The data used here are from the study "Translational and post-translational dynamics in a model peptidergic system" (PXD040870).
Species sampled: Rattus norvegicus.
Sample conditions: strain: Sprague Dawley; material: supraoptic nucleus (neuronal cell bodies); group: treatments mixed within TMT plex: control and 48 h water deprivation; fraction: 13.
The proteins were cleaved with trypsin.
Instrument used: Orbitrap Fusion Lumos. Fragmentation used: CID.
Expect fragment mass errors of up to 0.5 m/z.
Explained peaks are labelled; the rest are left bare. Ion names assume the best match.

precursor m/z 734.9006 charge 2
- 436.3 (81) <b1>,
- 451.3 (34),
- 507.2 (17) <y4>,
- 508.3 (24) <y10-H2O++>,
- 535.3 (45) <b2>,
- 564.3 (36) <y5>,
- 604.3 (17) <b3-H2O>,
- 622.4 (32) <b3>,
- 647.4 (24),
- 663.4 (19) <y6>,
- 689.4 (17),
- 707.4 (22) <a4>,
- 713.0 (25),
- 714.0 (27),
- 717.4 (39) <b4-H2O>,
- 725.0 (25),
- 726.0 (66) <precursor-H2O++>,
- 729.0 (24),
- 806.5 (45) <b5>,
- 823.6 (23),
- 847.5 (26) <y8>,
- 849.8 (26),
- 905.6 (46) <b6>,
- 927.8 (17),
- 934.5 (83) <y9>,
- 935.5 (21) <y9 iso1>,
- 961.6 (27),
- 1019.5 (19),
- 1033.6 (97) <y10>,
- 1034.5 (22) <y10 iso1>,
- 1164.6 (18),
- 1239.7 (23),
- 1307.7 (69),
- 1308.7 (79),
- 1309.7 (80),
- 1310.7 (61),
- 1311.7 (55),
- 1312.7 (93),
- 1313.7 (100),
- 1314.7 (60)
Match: (tmtpro)-MVSIAVGC(cam)ATR
Reliability: 99%
Alternative assignments: -
Mods: a TMTpro tag on the N-terminus and carbamidomethylation on C8
Precursor error: +0.3 ppm
Explained intensity: 44%
Cleavages seen: 6 of 10
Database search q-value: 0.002
Neutral mass: 1467.787 Da